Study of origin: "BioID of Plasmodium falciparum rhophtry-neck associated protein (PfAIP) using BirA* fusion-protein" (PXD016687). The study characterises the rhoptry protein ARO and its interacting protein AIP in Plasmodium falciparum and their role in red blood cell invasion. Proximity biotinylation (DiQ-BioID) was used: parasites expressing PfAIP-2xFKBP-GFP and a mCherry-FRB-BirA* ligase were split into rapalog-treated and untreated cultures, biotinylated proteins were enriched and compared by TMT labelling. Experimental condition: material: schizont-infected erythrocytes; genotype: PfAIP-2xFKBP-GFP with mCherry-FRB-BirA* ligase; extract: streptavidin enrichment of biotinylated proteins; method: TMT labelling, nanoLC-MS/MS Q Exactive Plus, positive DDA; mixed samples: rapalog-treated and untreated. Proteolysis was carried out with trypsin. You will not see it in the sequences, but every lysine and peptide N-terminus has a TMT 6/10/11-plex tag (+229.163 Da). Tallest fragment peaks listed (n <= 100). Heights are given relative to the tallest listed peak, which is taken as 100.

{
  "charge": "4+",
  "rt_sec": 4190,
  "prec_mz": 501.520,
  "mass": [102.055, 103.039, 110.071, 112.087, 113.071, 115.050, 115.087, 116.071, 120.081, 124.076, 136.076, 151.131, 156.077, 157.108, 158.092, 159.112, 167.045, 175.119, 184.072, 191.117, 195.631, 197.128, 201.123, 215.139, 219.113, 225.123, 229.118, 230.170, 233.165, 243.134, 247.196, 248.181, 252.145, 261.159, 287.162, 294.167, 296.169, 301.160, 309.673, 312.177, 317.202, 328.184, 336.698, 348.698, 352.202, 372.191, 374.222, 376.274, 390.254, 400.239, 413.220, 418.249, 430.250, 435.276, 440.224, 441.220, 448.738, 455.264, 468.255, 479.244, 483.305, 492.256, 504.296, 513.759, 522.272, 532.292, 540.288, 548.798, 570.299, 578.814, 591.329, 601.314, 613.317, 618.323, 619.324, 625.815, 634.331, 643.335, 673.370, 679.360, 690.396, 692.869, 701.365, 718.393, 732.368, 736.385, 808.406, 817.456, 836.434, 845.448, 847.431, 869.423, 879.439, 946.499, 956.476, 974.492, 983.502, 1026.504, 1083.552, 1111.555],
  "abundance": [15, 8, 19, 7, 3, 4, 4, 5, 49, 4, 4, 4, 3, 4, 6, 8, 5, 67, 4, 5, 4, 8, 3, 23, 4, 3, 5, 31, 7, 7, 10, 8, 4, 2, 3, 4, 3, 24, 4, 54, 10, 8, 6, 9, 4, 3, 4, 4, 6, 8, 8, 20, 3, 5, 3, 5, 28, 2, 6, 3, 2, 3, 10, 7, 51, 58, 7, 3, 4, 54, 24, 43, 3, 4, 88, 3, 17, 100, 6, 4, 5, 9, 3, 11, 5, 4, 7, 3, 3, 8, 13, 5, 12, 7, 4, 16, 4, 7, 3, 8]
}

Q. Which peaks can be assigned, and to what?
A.
mz,ion
102.055,immonium E
110.071,immonium H
112.087,immonium R-17
120.081,immonium F
157.108,y1-18
158.092,y1-17
175.119,y1
191.117,internal-FA-28
201.123,internal-VE-28
215.139,internal-EL-28
219.113,internal-FA
225.123,internal-EL-18
229.118,internal-VE
230.170,whole tag
233.165,internal-LF-28
243.134,internal-EL
261.159,internal-LF
294.167,y2-18
312.177,y2
317.202,b1
348.698,y5^2
390.254,a2
400.239,b2-18
413.220,y6^2
418.249,b2
440.224,y7-17^2
441.220,y3
448.738,y7^2
504.296,a3
513.759,y8-17^2
522.272,y8^2
532.292,b3
540.288,y4
570.299,y9-17^2
578.814,y9^2
591.329,a4
601.314,b4-18
619.324,b4
634.331,y10-18^2
643.335,y10^2
679.360,y5-17
690.396,a5
692.869,y11^2
701.365,b5-17
718.393,b5
736.385,y12^2
808.406,y6-17
847.431,b6
879.439,y7-17
1026.504,y8-17

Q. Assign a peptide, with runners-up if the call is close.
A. STNSVELFAERVEHR
Assignment confidence: very strong
Other candidates: none close

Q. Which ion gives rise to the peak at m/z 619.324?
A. m/z 619.324 corresponds to b4, i.e. the first 4 residues (STNS), charge 1+.

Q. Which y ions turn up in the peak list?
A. y1, y2, y3, y4, y5, y6, y7, y8, y9, y10, y11 and y12.

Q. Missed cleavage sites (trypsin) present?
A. 1 skipped, after R11.